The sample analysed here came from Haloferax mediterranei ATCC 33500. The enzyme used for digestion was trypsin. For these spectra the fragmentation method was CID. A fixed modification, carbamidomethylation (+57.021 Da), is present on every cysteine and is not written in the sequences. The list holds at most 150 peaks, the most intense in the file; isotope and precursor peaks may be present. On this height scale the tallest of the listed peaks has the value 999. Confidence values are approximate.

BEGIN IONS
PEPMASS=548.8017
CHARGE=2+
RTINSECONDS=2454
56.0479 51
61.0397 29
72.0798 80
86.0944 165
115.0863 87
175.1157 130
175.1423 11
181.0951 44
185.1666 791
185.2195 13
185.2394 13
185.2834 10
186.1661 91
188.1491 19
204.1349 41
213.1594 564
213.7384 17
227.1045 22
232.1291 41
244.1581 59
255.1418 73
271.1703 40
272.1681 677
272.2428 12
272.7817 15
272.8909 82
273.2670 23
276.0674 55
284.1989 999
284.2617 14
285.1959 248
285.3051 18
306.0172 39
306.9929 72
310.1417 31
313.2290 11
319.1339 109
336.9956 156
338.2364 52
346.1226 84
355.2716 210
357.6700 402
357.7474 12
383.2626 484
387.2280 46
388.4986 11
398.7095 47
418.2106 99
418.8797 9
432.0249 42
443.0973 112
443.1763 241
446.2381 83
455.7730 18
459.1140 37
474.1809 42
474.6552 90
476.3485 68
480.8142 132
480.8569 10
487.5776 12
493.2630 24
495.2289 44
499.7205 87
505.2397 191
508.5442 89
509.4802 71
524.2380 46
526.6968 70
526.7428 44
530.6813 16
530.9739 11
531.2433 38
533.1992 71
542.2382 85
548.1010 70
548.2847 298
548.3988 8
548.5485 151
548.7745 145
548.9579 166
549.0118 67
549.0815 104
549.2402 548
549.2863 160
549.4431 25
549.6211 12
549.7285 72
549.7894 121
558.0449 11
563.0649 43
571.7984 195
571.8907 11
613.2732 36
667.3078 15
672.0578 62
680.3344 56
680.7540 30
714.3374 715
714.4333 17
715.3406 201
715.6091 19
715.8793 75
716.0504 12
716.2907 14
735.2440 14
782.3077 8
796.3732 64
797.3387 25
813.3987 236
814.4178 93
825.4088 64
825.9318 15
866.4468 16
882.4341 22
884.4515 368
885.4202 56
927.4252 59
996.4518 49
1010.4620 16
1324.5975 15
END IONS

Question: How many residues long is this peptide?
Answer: 10 residues.

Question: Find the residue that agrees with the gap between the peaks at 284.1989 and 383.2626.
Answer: The gap amounts to 99.0637; the matching residue is valine (V) at residue mass 99.0684.

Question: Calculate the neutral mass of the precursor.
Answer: From (m/z − 1.00728) × 2 we get 1095.589 Da.

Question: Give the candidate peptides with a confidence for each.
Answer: VIAVPTEDPR, probability 98%

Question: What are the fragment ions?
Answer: 72.08 [V immonium] | 86.09 [L/I immonium] | 175.12 [y1] | 185.17 [a2] | 213.16 [b2] | 255.14 [y2-NH3] | 272.17 [y2] | 284.20 [b3] | 346.12 [int TED] | 357.67 [y6(2+)] | 383.26 [b4] | 443.18 [int PTED] | 714.34 [y6] | 715.34 [y6 M+1] | 796.37 [y7-NH3] | 813.40 [y7] | 866.45 [y8-H2O] | 884.45 [y8]